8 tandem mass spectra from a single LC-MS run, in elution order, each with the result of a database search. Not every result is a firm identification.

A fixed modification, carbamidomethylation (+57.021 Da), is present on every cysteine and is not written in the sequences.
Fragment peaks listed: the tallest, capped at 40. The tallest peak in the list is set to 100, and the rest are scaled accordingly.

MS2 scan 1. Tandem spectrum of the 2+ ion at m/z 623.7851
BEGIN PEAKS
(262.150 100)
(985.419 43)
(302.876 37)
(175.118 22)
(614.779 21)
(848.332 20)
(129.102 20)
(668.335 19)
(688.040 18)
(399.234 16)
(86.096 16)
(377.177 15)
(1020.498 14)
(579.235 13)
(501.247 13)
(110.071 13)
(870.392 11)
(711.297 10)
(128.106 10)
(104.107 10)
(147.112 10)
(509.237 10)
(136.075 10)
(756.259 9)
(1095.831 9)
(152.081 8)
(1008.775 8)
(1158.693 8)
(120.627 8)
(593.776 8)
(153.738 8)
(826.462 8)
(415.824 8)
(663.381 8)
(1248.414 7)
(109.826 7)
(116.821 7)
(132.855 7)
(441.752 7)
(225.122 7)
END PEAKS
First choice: [+42.0106]-ISRPGDSDDSR
ID confidence: more likely than not
Peak assignments:
- y1+, 175.118
- y2+, 262.150
- y3+, 377.177
- y5+, 579.235
- y8+, 848.332
- b3+, 399.234
- b6+, 668.335
- b8+, 870.392
- b9+, 985.419
- b2-H2O+, 225.122
- a1+, 128.106
- prec-H2O++, 614.779
- L/I immonium, 86.096

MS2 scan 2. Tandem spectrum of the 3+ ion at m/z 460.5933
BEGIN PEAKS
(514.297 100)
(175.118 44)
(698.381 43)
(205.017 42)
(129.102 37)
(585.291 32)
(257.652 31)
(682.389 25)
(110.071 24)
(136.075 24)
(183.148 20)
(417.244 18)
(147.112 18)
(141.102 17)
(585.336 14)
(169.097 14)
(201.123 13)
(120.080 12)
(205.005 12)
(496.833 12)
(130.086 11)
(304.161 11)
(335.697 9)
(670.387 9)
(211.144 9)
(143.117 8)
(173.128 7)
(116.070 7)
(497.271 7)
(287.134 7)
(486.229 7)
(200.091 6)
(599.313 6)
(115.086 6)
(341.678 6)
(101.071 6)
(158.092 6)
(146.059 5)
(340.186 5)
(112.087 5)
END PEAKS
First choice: VNNKD[+14.0157]LPAPIER
ID confidence: about even
Other candidates: VNNK[+14.0157]DLPAPIER [less likely]
The peaks do not settle the modification site.
Peak assignments, assuming the first:
- y1+, 175.118
- y2+, 304.161
- y3+, 417.244
- y4+, 514.297
- y4++, 257.652
- y5+, 585.336
- y6+, 682.389
- b5+, 585.291
- b6+, 698.381
- y1-NH3+, 158.092
- y2-NH3+, 287.134
- y4-NH3+, 497.271
- a6+, 670.387
- int PA-CO, 141.102
- int PA, 169.097
- int LP-CO, 183.148
- int LP, 211.144
- int D[+14.0157]LP, 340.186
- int NNKD[+14.0157], 486.229
- R-NH3 immonium, 112.087

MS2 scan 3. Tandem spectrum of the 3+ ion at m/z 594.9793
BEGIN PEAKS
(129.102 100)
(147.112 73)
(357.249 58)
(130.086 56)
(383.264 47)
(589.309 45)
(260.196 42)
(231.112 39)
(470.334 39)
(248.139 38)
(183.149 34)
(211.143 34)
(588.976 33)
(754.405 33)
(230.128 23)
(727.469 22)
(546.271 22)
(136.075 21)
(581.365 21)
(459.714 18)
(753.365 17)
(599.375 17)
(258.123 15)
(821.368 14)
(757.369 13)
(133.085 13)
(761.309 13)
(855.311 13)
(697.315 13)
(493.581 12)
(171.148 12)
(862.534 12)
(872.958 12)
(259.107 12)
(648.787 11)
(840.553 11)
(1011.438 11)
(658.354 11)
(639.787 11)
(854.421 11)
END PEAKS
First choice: QFSSAEEAALKEPIIK + a sodium ion in place of a proton (+21.982 Da) (site open)
ID confidence: about even
Peak assignments:
- y1+, 147.112
- y2+, 260.196
- y4+, 470.334
- y5+, 599.375
- y6+, 727.469
- y7+, 840.553
- y14++, 754.405
- y1-H2O+, 129.102
- y1-NH3+, 130.086
- y5-H2O+, 581.365
- b2-H2O+, 258.123
- b2-NH3+, 259.107
- b8-NH3+, 855.311
- b12-NH3++, 648.787
- b13-NH3++, 697.315
- b14-H2O++, 753.365
- a2+, 248.139
- prec-H2O+++, 588.976
- int PI-CO, 183.149
- int PI, 211.143
- prec-H2O+++ iso1, 589.309

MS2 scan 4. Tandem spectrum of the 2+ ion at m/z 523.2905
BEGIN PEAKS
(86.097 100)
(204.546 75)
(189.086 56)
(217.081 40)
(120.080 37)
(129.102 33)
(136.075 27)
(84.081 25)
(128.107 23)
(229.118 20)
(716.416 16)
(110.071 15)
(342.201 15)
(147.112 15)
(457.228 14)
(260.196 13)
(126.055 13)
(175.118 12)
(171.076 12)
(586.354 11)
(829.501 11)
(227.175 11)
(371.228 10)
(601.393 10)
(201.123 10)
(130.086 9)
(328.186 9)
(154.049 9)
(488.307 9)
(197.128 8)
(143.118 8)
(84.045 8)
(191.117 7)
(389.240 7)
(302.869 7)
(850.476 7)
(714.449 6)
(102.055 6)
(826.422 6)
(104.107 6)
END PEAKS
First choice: SEIDLVQ[+0.9840]IK
ID confidence: almost certain
Elemental formula: C46H80N10O17; From protein: Annexin A7 (Anxa7, Q07076); Taxon: Mus musculus
Peak assignments:
- y1+, 147.112
- y2+, 260.196
- y3+, 389.240
- y4+, 488.307
- y5+, 601.393
- y6+, 716.416
- y7+, 829.501
- b2+, 217.081
- y1-H2O+, 129.102
- y1-NH3+, 130.086
- y3-H2O+, 371.228
- a2+, 189.086
- int DLV, 328.186
- int IDL, 342.201
- int DLVQ[+0.9840], 457.228
- E-H2O immonium, 84.045
- K-NH3 immonium, 84.081
- L/I immonium, 86.097
- E immonium, 102.055

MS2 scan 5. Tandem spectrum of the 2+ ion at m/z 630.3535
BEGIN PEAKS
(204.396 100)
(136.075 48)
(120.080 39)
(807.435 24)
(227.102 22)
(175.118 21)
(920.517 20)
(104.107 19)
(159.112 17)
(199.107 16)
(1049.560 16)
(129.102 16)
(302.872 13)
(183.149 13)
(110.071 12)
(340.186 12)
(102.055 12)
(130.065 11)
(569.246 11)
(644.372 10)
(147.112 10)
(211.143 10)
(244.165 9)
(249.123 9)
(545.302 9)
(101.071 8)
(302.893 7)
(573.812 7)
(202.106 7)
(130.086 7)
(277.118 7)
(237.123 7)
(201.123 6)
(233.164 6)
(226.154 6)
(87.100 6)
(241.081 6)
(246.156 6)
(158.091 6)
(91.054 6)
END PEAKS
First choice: LPEIYVQLQ[+0.9840]R
ID confidence: about even
Other candidates: LPEIYVQ[+0.9840]LQR [about even]
The peaks do not settle the modification site.
From protein: EH domain-containing protein 4 (Ehd4, Q9EQP2); Taxon: Mus musculus
Peak assignments, assuming the first:
- y1+, 175.118
- y4+, 545.302
- y5+, 644.372
- y6+, 807.435
- y7+, 920.517
- y8+, 1049.560
- y9++, 573.812
- b2+, 211.143
- b3+, 340.186
- y1-NH3+, 158.091
- a2+, 183.149
- Q immonium, 101.071
- E immonium, 102.055
- Y immonium, 136.075

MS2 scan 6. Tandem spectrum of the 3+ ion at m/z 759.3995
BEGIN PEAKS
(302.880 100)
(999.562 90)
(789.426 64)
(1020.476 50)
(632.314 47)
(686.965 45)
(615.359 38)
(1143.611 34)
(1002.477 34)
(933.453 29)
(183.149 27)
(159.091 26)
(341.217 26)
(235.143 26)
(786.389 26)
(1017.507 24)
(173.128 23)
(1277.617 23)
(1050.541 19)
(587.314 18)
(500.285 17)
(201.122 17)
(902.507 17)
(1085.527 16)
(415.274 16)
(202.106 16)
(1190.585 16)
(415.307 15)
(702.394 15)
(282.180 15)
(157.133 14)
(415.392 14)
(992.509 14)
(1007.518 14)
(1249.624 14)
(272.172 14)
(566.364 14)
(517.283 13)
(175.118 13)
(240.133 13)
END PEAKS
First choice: [+42.0106]-RTFGGAPGFSLGSPLSSPVFPR
ID confidence: about even
Peak assignments:
- y1+, 175.118
- y2+, 272.172
- y5+, 615.359
- y6+, 702.394
- y7+, 789.426
- y8+, 902.507
- y9+, 999.562
- y9++, 500.285
- y11+, 1143.611
- b6+, 632.314
- b8+, 786.389
- b9+, 933.453
- b10+, 1020.476
- b12+, 1190.585
- b13+, 1277.617
- b10-H2O+, 1002.477
- a13+, 1249.624
- int SL-CO, 173.128
- int SL, 201.122

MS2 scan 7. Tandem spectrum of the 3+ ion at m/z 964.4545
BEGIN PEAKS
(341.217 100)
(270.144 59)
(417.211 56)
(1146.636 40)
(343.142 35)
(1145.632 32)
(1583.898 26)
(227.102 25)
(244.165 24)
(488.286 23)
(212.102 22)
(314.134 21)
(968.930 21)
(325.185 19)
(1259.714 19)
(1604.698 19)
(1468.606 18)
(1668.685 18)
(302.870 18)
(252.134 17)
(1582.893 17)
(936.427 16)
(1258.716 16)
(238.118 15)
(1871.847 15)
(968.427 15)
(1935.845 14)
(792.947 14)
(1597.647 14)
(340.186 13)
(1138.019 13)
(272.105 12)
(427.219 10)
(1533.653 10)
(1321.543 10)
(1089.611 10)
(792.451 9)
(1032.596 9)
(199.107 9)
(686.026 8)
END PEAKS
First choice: [+42.0106]-LNFLSPELPAVAEFSTNETM[+15.9949]GHSADR
ID confidence: less likely
Peak assignments:
- y12+, 1321.543
- y13+, 1468.606
- y14+, 1597.647
- y15+, 1668.685
- y18+, 1935.845
- y18++, 968.427
- y21++, 1138.019
- b2+, 270.144
- b3+, 417.211
- y14-CH4SO+, 1533.653
- y15-CH4SO+, 1604.698
- y18-CH4SO+, 1871.847
- y18-CH4SO++, 936.427
- b2-H2O+, 252.134
- int SPE, 314.134
- int PEL, 340.186
- int LSPE, 427.219
- y18++ iso1, 968.930

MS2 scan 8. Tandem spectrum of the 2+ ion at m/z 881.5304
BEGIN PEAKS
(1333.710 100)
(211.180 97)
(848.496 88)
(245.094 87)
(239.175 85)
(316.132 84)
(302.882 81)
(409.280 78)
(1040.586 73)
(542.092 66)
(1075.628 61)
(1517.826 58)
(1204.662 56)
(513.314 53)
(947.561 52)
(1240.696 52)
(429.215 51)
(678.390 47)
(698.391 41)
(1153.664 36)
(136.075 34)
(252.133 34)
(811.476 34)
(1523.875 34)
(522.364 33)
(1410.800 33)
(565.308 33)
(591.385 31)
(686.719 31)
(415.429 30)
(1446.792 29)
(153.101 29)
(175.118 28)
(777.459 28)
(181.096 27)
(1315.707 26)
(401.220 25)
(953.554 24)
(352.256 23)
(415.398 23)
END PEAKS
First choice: [+26.0157]-LVLGLSLSAALNAPIQR
ID confidence: highly likely
From protein: Methylcrotonoyl-CoA carboxylase beta chain, mitochondrial (Mccc2, Q3ULD5); Taxon: Mus musculus
Peak assignments:
- y1+, 175.118
- y4+, 513.314
- y6+, 698.391
- y7+, 811.476
- y9+, 953.554
- y10+, 1040.586
- y11+, 1153.664
- y12+, 1240.696
- y14+, 1410.800
- y15+, 1523.875
- b2+, 239.175
- b3+, 352.256
- b4+, 409.280
- b5+, 522.364
- b6-H2O+, 591.385
- a2+, 211.180

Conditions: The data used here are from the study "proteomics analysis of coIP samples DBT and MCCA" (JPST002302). In terms of species, the sample is from Mus musculus. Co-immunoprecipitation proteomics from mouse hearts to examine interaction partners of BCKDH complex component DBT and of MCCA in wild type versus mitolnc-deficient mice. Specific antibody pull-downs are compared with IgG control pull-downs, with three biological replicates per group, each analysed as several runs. Cleavage enzyme: trypsin. Instrument = Q Exactive; fragmentation = HCD.